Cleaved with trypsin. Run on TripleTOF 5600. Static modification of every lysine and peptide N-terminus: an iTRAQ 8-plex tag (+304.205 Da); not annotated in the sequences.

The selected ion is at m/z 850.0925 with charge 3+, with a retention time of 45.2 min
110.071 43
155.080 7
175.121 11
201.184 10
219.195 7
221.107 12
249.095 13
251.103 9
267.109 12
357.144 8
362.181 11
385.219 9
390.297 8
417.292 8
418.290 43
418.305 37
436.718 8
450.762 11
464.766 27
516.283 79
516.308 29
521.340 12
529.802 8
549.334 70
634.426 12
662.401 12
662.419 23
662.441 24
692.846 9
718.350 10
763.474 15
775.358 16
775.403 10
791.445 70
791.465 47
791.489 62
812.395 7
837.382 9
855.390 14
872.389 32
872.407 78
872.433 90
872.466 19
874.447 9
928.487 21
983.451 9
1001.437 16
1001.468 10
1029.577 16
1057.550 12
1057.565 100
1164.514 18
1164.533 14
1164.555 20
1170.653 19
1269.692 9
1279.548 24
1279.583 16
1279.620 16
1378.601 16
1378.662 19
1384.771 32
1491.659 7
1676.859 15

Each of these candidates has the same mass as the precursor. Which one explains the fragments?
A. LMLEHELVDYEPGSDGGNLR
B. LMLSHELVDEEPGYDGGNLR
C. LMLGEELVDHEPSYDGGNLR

The answer is A. Ion matches (b and y): 22 for A, 5 for B and 5 for C.

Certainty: high, 99%
What each peak is:
175.121	y1 +R
516.283	y5
718.350	y7 +SD
775.358	y8 +G
872.433	y9 +P
436.718	y9++
1001.468	y10 +E
1164.533	y11 +Y
1279.548	y12 +D
1378.601	y13 +V
1491.659	y14 +L
418.290	b1 +L
549.334	b2 +M
662.419	b3 +L
791.465	b4 +E
928.487	b5 +H
464.766	b5++
1057.565	b6 +E
1170.653	b7 +L
1269.692	b8 +V
1384.771	b9 +D
1676.859	b11 +YE
385.219	y3-NH3
855.390	y9-NH3
983.451	y10-H2O
390.297	a1
521.340	a2
634.426	a3
763.474	a4
1029.577	a6
155.080	internal PG
249.095	internal EH-H2O
267.109	internal EH
357.144	internal PGSD
110.071	H immonium